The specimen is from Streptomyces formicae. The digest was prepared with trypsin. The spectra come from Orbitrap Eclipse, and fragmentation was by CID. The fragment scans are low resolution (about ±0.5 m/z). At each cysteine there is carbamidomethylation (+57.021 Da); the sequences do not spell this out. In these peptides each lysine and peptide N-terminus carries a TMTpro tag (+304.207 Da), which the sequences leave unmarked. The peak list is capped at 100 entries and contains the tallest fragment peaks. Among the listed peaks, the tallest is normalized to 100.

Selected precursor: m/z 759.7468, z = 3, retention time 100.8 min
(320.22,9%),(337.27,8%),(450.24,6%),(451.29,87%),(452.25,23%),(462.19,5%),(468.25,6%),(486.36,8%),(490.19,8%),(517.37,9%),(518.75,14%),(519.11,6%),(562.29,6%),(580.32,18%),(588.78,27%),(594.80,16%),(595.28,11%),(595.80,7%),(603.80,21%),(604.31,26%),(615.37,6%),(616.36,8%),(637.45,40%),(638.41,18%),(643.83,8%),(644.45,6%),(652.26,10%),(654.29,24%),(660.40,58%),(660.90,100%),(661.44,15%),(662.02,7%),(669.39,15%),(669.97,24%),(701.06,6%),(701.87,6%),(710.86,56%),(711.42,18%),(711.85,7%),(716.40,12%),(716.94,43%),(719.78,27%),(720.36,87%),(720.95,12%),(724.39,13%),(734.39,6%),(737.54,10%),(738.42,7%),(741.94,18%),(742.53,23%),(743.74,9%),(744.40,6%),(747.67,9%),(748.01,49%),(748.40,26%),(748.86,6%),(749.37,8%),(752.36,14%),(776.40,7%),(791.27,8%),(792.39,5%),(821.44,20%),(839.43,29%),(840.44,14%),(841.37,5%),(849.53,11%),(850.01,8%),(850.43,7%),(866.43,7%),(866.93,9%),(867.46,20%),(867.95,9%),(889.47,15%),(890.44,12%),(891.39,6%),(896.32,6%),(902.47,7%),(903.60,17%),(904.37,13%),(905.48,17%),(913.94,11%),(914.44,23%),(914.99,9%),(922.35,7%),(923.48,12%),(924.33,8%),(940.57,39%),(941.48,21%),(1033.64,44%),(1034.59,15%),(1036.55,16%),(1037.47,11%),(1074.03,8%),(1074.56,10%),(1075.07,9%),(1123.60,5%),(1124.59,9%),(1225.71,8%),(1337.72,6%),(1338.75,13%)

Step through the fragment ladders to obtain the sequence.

A precursor at m/z 759.7468 with charge 3+ means a neutral mass of 2276.219 Da.

y-ion ladder, read starting at the C-terminus, from H2O plus a proton (19.018):
y1 451.29: +432.27 = K(+304.21)
y2 580.32: +129.03 = E
y3 637.45: +57.13 = G
y4 752.36: +114.91 = D
y5 839.43: +87.07 = S
y6 940.57: +101.14 = T
From the last y ion to the whole peptide (MH+): 1336.66 = a gap that this step does not resolve

Starting from a proton (1.007), the b series reads from the N-terminus:
b ion 776.40: +775.39 = a gap that this step does not resolve
b ion 923.48: +147.08 = F
b ion 1036.55: +113.07 = L/I
b ion 1123.60: +87.05 = S
b ion 1337.72: +214.12 = a mass that would fit D + V, or L/I + T

Putting the steps together: [775.39 Da]FLS[214.12 Da]TSDGEK. This is not a full sequence. Mass does not tell L from I, so L stands for either.

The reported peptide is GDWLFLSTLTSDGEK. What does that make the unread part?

775.39: [+304.2071]-GDWL, 775.419 by calculation
214.12: TL, 214.132 by calculation
Its calculated mass is 2276.219 Da, and the precursor gives 2276.219.

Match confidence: 0.99
Fragment ions: 451.29 [y1]; 580.32 [y2]; 637.45 [y3]; 752.36 [y4]; 839.43 [y5]; 940.57 [y6]; 776.40 [b4]; 923.48 [b5]; 1036.55 [b6]; 1123.60 [b7]; 1337.72 [b9]; 720.36 [b10++]; 849.53 [b13++]; 914.44 [b14++]; 734.39 [y4-H2O]; 603.80 [b8-H2O++]; 660.40 [b9-H2O++]; 710.86 [b10-H2O++]; 748.40 [a4]; 452.25 [y1 isotope]; 638.41 [y3 isotope]; 840.44 [y5 isotope]; 924.33 [b5 isotope]; 941.48 [y6 isotope]; 1037.47 [b6 isotope]